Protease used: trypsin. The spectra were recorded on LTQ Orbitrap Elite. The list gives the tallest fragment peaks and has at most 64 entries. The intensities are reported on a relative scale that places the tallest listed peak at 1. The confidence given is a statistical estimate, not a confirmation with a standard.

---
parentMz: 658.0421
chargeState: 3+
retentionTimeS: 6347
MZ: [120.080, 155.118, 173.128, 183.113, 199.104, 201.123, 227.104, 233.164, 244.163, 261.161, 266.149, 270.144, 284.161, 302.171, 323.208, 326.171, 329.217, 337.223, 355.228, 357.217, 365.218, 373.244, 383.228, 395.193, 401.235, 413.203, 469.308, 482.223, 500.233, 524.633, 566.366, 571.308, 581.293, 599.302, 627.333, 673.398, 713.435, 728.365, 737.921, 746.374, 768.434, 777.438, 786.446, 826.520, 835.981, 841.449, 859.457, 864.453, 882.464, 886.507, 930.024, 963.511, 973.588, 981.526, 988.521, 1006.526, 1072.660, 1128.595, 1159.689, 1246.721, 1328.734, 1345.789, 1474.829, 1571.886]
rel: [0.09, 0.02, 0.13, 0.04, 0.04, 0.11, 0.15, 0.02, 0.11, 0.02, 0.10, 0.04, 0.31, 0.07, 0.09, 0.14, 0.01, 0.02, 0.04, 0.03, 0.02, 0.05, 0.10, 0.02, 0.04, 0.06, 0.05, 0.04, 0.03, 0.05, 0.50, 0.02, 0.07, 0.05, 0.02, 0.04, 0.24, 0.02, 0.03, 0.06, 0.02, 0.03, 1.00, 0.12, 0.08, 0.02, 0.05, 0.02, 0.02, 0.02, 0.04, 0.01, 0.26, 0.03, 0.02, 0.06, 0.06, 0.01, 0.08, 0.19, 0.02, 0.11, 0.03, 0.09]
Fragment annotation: no assignments
Leading candidate: not identified
Precursor neutral mass: 1971.104 Da